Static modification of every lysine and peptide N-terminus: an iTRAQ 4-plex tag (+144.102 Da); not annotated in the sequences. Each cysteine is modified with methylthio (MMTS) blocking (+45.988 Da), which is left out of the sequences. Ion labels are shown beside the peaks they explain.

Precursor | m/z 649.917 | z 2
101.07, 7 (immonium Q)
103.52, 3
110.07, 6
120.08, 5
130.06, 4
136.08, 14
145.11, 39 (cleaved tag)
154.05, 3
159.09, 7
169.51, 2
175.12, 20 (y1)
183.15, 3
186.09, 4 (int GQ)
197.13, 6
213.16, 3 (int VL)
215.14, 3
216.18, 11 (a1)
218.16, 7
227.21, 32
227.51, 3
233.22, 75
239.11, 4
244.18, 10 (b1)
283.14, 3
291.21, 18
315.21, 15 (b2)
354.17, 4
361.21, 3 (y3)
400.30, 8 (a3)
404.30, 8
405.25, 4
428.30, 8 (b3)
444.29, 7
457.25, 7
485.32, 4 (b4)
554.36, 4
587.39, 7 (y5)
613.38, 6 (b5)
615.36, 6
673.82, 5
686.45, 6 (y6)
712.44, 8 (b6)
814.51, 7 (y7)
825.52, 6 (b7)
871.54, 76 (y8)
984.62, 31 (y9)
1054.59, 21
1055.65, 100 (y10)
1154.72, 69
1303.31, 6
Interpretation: VAIGQVLLSVR (99%)
Modified residues: only the fixed ones
Matched intensity: 53%
Bonds covered: 9 of 10
Observed mass: 1297.819 Da
Order not fixed by the main ion series: S9-V10

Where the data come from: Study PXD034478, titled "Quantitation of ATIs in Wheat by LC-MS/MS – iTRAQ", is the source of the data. Species listed for the study: Triticum aestivum and Triticum turgidum subsp. durum. Amylase/trypsin inhibitors (ATIs) were silenced in common wheat (Bobwhite, by RNAi) and durum wheat (Svevo, by CRISPR-Cas9 editing), and controls and silenced lines were compared by several LC-MS/MS quantitation approaches. In this iTRAQ dataset each durum or common wheat repetition combined the control cultivar (two channels) and one silenced line (two channels) in a 4-plex, fractionated into 12 high-pH fractions. Flour extracted with 50% 1-propanol/Tris/DTT (total extractable protein), acetone precipitation, trypsin digestion, iTRAQ 4-plex labelling, high-pH RP fractionation into 12 fractions, nanoLC on PepMap C18 with Q Exactive HF DDA. Experimental condition: material: wholemeal flour (grain); extract: total extractable protein (50% 1-propanol, Tris-HCl, DTT), tryptic peptides; itraq mix: control cultivar (114, 116) and ATI-silenced line (115, 117). Protease used: trypsin. The instrument used was Q Exactive HF.